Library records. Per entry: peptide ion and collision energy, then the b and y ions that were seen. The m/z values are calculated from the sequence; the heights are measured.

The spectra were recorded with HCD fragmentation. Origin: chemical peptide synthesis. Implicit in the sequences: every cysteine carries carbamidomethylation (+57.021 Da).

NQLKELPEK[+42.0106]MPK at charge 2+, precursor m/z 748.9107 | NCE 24
<pre>
- "243.109","76" b2
- "244.166","85" y2
- "356.193","70" b3
- "375.206","17" y3
- "545.312","19" y4
- "613.330","76" b5
- "627.860","15" y10^2
- "726.414","72" b6
- "771.407","100" y6
- "884.491","55" y7
- "1013.534","93" y8
- "1141.629","53" y9
- "1253.656","65" b10
- "1254.713","69" y10
</pre>

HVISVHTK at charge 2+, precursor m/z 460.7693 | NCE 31
<pre>
- "147.113","33" y1
- "237.135","100" b2
- "248.160","36" y2
- "337.193","20" b6^2
- "350.219","14" b3
- "385.219","27" y3
- "387.716","20" b7^2
- "437.251","21" b4
- "484.288","6" y4
- "536.319","24" b5
- "571.320","17" y5
- "673.378","8" b6
- "684.404","88" y6
- "783.472","36" y7
</pre>

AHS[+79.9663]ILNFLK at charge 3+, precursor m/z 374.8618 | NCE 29
<pre>
- "147.113","89" y1
- "209.103","100" b2
- "260.197","83" y2
- "261.158","7" y4^2
- "376.102","41" b3
- "407.265","49" y3
- "489.186","14" b4
- "521.308","84" y4
- "602.270","13" b5
- "634.392","8" y5
</pre>

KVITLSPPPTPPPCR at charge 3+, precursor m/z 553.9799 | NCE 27
<pre>
- "175.119","2" y1
- "228.171","4" b2
- "265.131","4" y4^2
- "313.658","88" y5^2
- "341.255","8" b3
- "370.239","19" b7^2
- "418.766","16" b8^2
- "432.202","9" y3
- "442.302","3" b4
- "461.234","23" y8^2
- "467.292","5" b9^2
- "509.761","45" y9^2
- "517.816","4" b10^2
- "529.255","38" y4
- "553.277","22" y10^2
- "555.386","15" b5
- "626.308","100" y5
- "642.419","66" b6
- "727.356","13" y6
- "739.471","20" b7
- "824.408","53" y7
- "921.461","12" y8
- "1034.625","23" b10
</pre>

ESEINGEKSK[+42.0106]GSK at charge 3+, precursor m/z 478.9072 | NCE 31
<pre>
- "147.113","10" y1
- "217.082","6" b2
- "234.145","6" y2
- "291.166","8" y3
- "338.703","9" y6^2
- "431.735","47" y8^2
- "461.272","5" y4
- "488.757","100" y9^2
- "545.299","41" y10^2
- "548.304","24" y5
- "609.820","18" y11^2
- "653.336","11" y12^2
- "676.399","15" y6
- "805.441","2" y7
- "862.463","11" y8
- "976.506","6" y9
</pre>

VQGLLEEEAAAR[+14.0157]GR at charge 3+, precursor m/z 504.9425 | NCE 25
<pre>
- "228.134","12" b2
- "285.156","3" b3
- "398.240","1" b4
- "437.230","3" y8^2
- "501.752","8" y9^2
- "558.294","15" y10^2
- "614.836","5" y11^2
- "643.347","100" y12^2
- "707.376","12" y13^2
</pre>

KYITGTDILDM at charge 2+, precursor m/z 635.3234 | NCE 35
<pre>
- "150.058","84" y1
- "265.085","100" y2
- "292.166","4" b2
- "378.169","4" y3
- "390.200","2" b7^2
- "405.250","20" b3
- "506.297","8" b4
- "563.319","3" b5
- "664.366","5" b6
- "779.393","39" b7
- "892.477","34" b8
- "1005.562","12" b9
- "1120.589","7" b10
</pre>

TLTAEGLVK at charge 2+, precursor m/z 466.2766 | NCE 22
<pre>
- "147.113","2" y1
- "215.139","43" b2
- "246.181","1" y2
- "316.187","4" b3
- "359.211","4" y7^2
- "415.753","2" y8^2
- "416.287","2" y4
- "545.329","4" y5
- "616.366","13" y6
- "717.414","100" y7
- "830.498","2" y8
</pre>

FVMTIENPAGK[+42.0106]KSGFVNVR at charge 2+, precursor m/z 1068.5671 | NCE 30
<pre>
- "175.119","5" y1
- "247.144","44" b2
- "378.185","8" b3
- "388.230","19" y3
- "479.232","27" b4
- "487.299","4" y4
- "592.316","5" b5
- "651.370","31" y12^2
- "691.389","8" y6
- "708.391","24" y13^2
- "772.913","16" y14^2
- "778.421","37" y7
- "829.455","8" y15^2
- "835.402","5" b7
- "879.979","16" y16^2
- "906.516","24" y8
- "945.499","23" y17^2
- "1133.643","23" y10
- "1204.680","7" y11
- "1301.732","100" y12
- "1415.775","32" y13
- "1544.818","30" y14
</pre>

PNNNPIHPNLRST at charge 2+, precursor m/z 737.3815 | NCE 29
<pre>
- "212.103","14" b2
- "326.146","14" b3
- "363.199","6" y3
- "412.722","6" y7^2
- "440.189","25" b4
- "517.791","8" y9^2
- "537.242","6" b5
- "590.326","3" y5
- "631.834","8" y11^2
- "634.336","6" b11^2
- "650.326","8" b6
- "687.378","100" y6
- "688.855","11" y12^2
- "787.385","31" b7
- "824.437","42" y7
- "937.521","6" y8
- "1034.574","47" y9
- "1148.617","8" y10
- "1262.660","6" y11
</pre>

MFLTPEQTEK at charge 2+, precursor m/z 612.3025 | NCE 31
<pre>
- "147.113","3" y1
- "276.155","1" y2
- "279.116","67" b2
- "366.182","14" y6^2
- "377.203","7" y3
- "392.200","16" b3
- "416.706","3" y7^2
- "493.248","7" b4
- "505.262","10" y4
- "634.304","4" y5
- "731.357","100" y6
- "832.405","53" y7
- "945.489","52" y8
- "1092.557","12" y9
</pre>

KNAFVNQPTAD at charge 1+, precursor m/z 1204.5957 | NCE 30
<pre>
- "314.182","11" b3
- "403.182","69" y4
- "461.251","16" b4
- "531.241","13" y5
- "560.319","60" b5
- "674.362","41" b6
- "802.421","100" b7
- "1071.558","18" b10
</pre>

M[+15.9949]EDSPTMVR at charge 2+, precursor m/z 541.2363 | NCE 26
<pre>
- "175.119","18" y1
- "274.187","17" y2
- "277.085","43" b2
- "302.168","12" y5^2
- "345.684","3" y6^2
- "392.112","25" b3
- "405.228","10" y3
- "479.144","23" b4
- "506.276","12" y4
- "603.328","87" y5
- "690.360","63" y6
- "805.387","100" y7
- "808.285","2" b7
- "907.354","3" b8
- "934.430","20" y8
</pre>